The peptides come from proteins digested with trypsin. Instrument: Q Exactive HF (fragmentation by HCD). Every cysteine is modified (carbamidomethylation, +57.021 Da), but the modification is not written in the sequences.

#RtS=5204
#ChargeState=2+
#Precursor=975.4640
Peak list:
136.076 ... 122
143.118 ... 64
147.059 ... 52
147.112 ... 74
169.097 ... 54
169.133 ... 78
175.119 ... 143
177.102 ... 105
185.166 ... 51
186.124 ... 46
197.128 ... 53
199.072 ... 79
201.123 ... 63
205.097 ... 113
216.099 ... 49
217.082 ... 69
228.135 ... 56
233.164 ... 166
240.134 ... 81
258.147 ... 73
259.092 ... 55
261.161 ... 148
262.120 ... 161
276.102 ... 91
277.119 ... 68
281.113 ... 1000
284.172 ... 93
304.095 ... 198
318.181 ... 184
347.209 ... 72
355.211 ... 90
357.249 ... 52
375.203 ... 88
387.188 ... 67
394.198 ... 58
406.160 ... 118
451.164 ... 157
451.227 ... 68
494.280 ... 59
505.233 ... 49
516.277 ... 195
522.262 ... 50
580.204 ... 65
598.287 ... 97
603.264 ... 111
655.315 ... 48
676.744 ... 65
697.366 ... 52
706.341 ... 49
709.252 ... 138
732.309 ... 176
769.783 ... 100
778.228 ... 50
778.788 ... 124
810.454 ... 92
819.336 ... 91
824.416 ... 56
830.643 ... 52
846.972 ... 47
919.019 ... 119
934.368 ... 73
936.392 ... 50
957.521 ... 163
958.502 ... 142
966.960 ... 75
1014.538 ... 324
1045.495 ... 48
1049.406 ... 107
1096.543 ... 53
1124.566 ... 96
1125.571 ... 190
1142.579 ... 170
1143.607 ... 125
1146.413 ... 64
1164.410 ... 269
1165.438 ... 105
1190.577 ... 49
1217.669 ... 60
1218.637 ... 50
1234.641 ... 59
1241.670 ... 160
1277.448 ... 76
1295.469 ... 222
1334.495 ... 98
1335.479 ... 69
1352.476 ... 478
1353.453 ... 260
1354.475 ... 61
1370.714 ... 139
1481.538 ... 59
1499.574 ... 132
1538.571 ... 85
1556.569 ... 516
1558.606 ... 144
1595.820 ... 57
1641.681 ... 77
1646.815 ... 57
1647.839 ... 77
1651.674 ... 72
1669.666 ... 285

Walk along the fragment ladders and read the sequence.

Since the precursor at m/z 975.4640 has charge 2+, its neutral mass is 1948.913 Da.

y-ion ladder, read starting at the C-terminus, from H2O plus a proton (19.018):
y1 147.112: +128.094 = K
y2 284.172: +137.060 = H
y3 355.211: +71.039 = A
y(n) 697.366: +342.155 = residues not identified by this step
y(n) 810.454: +113.088 = L/I
y(n) 957.521: +147.067 = F
y(n) 1014.538: +57.017 = G
y(n) 1142.579: +128.041 = Q
y(n) 1646.815: +504.236 = residues not identified by this step
The whole peptide (MH+) lies 303.11 above the last y ion, matching residues not identified by this step

b fragments, read from the N-terminus, starting with one proton (1.007):
b(n) 304.095: +303.088 = residues not identified by this step
b(n) 451.164: +147.069 = F
b(n) 580.204: +129.040 = E
b(n) 709.252: +129.048 = E
b(n) 936.392: +227.140 = a gap that could be A + R, or L/I + N, or Q + V

From b 709.252, y 1142.579 and the neutral mass: 99.10 = V

That gives {303.088}FEEVQGFL{342.155}AHK; these steps do not settle the rest. Read L as L or I.

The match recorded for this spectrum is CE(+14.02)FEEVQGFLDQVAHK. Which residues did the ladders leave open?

Gap 303.088 -> C(+57.02)E(+14.02) (303.089)
Gap 342.155 -> DQV (342.154)
Its calculated mass is 1948.899 Da, and the precursor gives 1948.913.

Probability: 0.90
Peak labels: 1014.54 [y9], 304.10 [b2], 1125.57 [y10-NH3], 318.18 [int GFL], 1142.58 [y10], 957.52 [y8], 1241.67 [y11], 451.16 [b3], 1370.71 [y12], 709.25 [b5], 406.16 [int FEE], 1124.57 [y10-H2O], 284.17 [y2], 810.45 [y7], 276.10 [a2], 355.21 [y3], 966.96 [prec-NH3^2], 147.11 [y1], 580.20 [b4], 1646.82 [y14], 697.37 [y6], 936.39 [b7], 505.23 [int FEEV]